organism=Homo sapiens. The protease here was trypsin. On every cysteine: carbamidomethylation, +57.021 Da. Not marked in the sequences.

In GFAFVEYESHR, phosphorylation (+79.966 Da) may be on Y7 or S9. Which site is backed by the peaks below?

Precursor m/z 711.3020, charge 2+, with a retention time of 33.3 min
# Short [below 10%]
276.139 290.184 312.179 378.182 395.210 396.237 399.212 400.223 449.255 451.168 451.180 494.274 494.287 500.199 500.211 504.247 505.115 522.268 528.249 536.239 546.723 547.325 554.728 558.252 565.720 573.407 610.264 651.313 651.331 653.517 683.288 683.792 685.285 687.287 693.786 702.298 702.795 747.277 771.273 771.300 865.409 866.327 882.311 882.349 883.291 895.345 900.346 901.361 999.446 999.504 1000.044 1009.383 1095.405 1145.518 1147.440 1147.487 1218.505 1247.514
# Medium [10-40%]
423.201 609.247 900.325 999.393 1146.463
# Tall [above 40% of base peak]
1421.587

Take y3 at 399.212 and y4 at 528.249: this evidence fits Y7 and not S9. The modification is on Y7: GFAFVEY(ph)ESHR.

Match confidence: 99%
Peak labels:
1421.587	p
900.325	y6
1146.463	y8
999.393	y7
423.201	b4
609.247	y9^2+
494.274	a5
771.273	y5
882.311	y6-18
276.139	b3
500.199	y7^2+
702.795	p-17^2+
528.249	y4
399.212	y3
395.210	a4
702.298	p-18^2+
883.291	y6-17
522.268	b5
651.313	b6
312.179	y2